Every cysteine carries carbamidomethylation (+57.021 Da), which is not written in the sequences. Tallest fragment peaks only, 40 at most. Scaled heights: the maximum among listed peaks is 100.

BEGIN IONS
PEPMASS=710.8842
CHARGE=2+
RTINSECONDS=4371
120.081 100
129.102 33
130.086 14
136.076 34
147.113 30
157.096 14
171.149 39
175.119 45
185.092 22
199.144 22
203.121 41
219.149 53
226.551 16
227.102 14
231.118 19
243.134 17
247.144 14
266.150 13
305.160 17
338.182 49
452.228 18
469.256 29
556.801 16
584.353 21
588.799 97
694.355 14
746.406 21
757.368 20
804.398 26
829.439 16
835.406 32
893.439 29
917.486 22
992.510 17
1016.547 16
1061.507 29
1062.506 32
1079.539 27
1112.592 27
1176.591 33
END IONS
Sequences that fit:
#1 LGFSVIHLTDYR: 90%
Mods: none | Elemental formula: C66H101N17O18 | Mass error: +2.0 ppm | Backbone bonds with an ion: 5 of 11 | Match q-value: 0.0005 | From protein: Haloacid dehalogenase superfamily protein, subfamily IA, variant 3 with third motif having DD or ED (Ferpe_0734, H9UBG1) | Position in protein: 180-191 | Protein's organism: Fervidobacterium pennivorans | Neutral mass: 1419.754 Da | Order not shown by the fragments: L1-S4, H7-D10
Annotation: 175.119 = y1; 338.182 = y2; 804.398 = y6; 917.486 = y7; 1016.547 = y8; 120.081 = imm. F; 136.076 = imm. Y

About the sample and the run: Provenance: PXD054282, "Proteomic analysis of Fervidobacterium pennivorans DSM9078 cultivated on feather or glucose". Species of origin: Fervidobacterium pennivorans DSM 9078. Sample details: strain: DSM 9078; genome: CP003260. Protease: trypsin. Acquisition instrument: Orbitrap Exploris 480.